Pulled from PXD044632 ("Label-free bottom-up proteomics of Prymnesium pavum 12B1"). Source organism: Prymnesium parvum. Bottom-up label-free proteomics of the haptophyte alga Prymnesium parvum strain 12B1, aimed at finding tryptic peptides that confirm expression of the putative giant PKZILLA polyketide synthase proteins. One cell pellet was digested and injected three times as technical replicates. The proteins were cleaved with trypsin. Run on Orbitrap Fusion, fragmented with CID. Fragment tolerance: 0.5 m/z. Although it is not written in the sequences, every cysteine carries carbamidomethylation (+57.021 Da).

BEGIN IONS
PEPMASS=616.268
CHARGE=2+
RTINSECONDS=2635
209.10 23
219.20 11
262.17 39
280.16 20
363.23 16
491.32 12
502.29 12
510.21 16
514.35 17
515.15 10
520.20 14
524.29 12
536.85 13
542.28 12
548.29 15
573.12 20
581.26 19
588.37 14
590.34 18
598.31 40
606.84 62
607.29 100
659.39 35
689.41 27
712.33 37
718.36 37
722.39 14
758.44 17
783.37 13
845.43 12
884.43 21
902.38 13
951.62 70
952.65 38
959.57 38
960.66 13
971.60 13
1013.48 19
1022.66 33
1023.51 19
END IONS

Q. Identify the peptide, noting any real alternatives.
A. AFETAMAM(ox)ESK
ID confidence: 0.99

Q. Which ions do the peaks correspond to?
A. 219.20 b2, 363.23 y3, 502.29 b5-H2O, 510.21 y4, 520.20 b5, 581.26 y5, 607.29 precursor-H2O++, 712.33 y6, 722.39 b7, 783.37 y7, 884.43 y8, 1013.48 y9

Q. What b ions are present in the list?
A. b2, b5 and b7.